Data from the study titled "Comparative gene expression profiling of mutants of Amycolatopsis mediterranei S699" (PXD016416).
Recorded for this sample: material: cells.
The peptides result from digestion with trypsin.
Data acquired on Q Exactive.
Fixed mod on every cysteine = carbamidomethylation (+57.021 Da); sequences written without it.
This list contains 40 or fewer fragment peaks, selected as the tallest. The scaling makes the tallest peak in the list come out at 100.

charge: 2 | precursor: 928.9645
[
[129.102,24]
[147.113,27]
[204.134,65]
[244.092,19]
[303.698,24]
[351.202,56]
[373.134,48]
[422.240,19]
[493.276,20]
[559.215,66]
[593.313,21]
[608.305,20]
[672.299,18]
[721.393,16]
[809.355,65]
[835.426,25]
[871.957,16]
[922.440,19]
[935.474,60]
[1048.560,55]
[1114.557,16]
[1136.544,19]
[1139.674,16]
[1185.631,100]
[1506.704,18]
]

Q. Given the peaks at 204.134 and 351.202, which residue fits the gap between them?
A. Measured gap 147.068 versus residue mass 147.068: a match to phenylalanine (F).

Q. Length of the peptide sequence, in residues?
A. 17 residues in total.

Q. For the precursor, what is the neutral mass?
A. 1855.914 Da. Working: subtract the proton mass 1.00728 from the m/z, then multiply by 2.

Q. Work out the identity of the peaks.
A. 129.102 (y1-H2O) | 147.113 (y1) | 204.134 (y2) | 244.092 (b3) | 351.202 (y3) | 373.134 (b4) | 422.240 (y4) | 493.276 (y5) | 559.215 (b5) | 593.313 (y11++) | 608.305 (y6) | 672.299 (b6) | 721.393 (y7) | 809.355 (b7) | 922.440 (b8) | 935.474 (y9) | 1048.560 (y10) | 1136.544 (b10) | 1185.631 (y11) | 1506.704 (b14)

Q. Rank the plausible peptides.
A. DGAEWIHLVDLDAAFGK
Chance of being right: 99%
Next best: none

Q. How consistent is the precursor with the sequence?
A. Against the calculated m/z of 928.9625, the error is +2.1 ppm.

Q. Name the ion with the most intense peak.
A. m/z 1185.631 is assigned as y11, that is, the last 11 residues (HLVDLDAAFGK), charge 1+.

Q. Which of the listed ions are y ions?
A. y1, y2, y3, y4, y5, y6, y7, y9, y10 and y11.